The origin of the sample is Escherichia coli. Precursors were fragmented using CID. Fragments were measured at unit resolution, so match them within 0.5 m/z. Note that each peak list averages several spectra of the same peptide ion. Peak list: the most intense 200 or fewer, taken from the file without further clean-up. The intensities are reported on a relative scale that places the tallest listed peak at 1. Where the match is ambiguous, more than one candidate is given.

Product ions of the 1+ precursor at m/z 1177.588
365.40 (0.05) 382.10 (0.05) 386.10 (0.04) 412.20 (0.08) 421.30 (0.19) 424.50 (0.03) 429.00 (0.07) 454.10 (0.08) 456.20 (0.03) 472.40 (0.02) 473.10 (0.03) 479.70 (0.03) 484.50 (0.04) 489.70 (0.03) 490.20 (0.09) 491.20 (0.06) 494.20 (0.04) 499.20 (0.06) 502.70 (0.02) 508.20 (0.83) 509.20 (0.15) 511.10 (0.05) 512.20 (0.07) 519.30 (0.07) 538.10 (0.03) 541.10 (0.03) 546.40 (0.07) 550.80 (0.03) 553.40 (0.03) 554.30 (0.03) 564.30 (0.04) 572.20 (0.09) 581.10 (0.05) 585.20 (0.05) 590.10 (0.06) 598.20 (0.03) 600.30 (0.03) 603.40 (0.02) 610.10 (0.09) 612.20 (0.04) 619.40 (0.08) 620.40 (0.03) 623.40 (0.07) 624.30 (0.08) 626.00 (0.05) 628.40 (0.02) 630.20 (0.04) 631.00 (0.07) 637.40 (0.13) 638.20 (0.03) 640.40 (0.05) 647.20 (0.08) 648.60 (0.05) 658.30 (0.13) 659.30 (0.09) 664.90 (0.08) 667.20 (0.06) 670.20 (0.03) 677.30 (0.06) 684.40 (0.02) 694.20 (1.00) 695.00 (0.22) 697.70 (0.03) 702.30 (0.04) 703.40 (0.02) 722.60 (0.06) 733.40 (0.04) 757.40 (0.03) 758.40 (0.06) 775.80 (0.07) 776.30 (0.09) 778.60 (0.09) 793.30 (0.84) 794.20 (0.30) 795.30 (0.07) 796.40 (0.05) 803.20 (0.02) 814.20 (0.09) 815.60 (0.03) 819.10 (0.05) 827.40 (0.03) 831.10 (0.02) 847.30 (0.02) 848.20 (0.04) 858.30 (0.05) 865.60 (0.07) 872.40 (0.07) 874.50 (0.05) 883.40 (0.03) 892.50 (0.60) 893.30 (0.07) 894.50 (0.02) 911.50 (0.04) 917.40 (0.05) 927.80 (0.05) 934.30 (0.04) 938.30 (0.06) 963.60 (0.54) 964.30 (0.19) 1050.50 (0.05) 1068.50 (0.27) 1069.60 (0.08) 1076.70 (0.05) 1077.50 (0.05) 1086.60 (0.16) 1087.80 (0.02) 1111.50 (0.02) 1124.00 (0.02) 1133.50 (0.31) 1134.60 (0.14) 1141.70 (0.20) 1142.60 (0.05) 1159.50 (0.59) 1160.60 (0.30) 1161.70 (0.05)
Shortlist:
1) TLAVVGESGC[+57.0215]GK (confidence 99%)
Chemical formula: C48H84N14O18S
Explained intensity: 45%
Source protein: Dipeptide transport ATP-binding protein DppF (dppF, P37313)
Location: 50-61
Species: Escherichia coli
Residues whose order the peaks leave open: T1-L2, G9-K12
Ion assignments:
- 694.20: y7
- 793.30: y8
- 508.20: y5
- 892.50: y9
- 1159.50: precursor-H2O
- 963.60: y10
- 794.20: y8 iso1
- 421.30: y4
- 509.20: y5 iso1
- 637.40: y6
- 776.30: y8-NH3
- 490.20: y5-H2O